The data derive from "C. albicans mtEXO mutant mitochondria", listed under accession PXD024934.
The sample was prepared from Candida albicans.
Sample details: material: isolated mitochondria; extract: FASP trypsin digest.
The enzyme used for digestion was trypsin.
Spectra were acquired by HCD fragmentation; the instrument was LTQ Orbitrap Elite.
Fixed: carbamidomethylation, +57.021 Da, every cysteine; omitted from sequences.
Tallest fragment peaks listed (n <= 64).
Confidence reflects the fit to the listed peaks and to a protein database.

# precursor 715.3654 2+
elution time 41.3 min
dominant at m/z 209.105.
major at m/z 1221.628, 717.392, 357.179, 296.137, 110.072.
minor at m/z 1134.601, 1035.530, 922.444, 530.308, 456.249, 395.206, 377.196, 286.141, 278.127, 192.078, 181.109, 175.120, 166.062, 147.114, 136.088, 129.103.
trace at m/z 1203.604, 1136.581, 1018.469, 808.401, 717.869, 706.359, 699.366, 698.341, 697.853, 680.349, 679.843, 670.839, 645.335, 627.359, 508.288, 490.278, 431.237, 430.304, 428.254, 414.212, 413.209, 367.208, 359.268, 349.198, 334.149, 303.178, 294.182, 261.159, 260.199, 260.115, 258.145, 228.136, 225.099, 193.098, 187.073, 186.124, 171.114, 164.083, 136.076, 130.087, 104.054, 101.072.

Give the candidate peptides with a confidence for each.
AHSVINYDVQQR, probability 99%

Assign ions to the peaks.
{"175.120": "y1", "303.178": "y2", "431.237": "y3", "530.308": "y4", "645.335": "y5", "808.401": "y6", "922.444": "y7", "1035.530": "y8", "1134.601": "y9", "1221.628": "y10", "679.843": "y11^2", "209.105": "b2", "296.137": "b3", "395.206": "b4", "508.288": "b5", "414.212": "y3-NH3", "670.839": "y11-H2O^2", "278.127": "b3-H2O", "377.196": "b4-H2O", "490.278": "b5-H2O", "181.109": "a2", "367.208": "a4", "706.359": "precursor-H2O^2", "225.099": "internal-HS", "228.136": "internal-IN", "101.072": "Imm-Q", "110.072": "Imm-H", "136.076": "Imm-Y", "680.349": "y11^2 isotope"}

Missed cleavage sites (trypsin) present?
Missed cleavages: none.

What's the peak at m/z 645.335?
That peak, m/z 645.335, is y5: the last 5 residues (DVQQR), charge 1+.